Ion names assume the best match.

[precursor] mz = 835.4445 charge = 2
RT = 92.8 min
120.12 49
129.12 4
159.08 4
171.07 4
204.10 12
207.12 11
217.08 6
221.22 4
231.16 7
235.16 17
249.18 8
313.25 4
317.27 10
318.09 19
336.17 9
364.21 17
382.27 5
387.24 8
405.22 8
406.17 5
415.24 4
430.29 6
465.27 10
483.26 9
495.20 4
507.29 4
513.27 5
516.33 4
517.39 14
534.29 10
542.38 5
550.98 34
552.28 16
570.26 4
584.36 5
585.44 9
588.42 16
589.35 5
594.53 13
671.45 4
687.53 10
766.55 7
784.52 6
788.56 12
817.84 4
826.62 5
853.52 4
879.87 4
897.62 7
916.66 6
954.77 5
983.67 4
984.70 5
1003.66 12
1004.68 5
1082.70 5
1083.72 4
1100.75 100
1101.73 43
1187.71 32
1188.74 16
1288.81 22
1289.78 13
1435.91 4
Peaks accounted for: y2 at 204.10, y3 at 317.27, y4 at 430.29, y5 at 517.39, y6 at 588.42, y7 at 687.53, y8 at 788.56, y9 at 916.66, y10 at 1003.66, y11 at 1100.75, y11^2 at 550.98, y12 at 1187.71, y12^2 at 594.53, y13 at 1288.81, y14 at 1435.91, b2 at 235.16, b3 at 382.27, b4 at 483.26, b5 at 570.26, y1-H2O at 129.12, y12-H2O^2 at 585.44, b2-H2O at 217.08, b3-H2O at 364.21, b4-H2O at 465.27, b5-H2O at 552.28, a2 at 207.12, precursor-H2O^2 at 826.62, y6 isotope at 589.35, y10 isotope at 1004.68, y11 isotope at 1101.73, y12 isotope at 1188.74, y13 isotope at 1289.78
Candidates, best first:
1. FSFTSPSQTVASLLGK | 0.99
Modified residues: none; Formula: C76H120N18O24; Precursor error: +1.3 ppm; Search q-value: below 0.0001; Organism: Toxoplasma gondii; Precursor neutral mass: 1668.874 Da; Order not fixed by the main ion series: F1-S2, G15-K16

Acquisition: Biological source: Toxoplasma gondii. The protein sample was treated with trypsin for digestion. Spectra were acquired on Orbitrap Eclipse. Fragment m/z values are accurate only to about 0.5.